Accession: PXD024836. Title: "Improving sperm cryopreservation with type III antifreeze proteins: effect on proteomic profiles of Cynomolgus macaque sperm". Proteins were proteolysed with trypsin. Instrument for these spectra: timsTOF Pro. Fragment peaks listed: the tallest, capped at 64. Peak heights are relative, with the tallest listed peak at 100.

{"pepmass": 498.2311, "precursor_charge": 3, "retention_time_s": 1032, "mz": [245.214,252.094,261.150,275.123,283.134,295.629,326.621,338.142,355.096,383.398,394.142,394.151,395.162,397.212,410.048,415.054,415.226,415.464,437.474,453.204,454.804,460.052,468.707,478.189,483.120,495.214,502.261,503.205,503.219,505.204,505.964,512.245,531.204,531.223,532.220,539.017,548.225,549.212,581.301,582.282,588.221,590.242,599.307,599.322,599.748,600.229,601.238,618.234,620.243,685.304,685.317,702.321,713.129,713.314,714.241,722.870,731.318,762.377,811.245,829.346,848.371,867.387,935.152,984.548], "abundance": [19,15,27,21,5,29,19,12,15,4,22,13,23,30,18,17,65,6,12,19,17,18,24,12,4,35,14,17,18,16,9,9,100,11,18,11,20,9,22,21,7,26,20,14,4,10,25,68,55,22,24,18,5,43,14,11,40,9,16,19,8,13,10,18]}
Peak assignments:
y2: 261.150
y4: 415.226
y5: 502.261
y6: 599.322
y7: 762.377
b3: 394.151
b4: 531.204
b5: 618.234
b6: 731.318
y6-H2O: 581.301
y6-NH3: 582.282
b5-H2O: 600.229
b6-H2O: 713.314
a5: 590.242
PSPGN internal: 453.204
Rank 1: C[Pyro-carbamidomethyl]LHHSIYPSPGNK (70%)
Observed mass: 1491.671 Da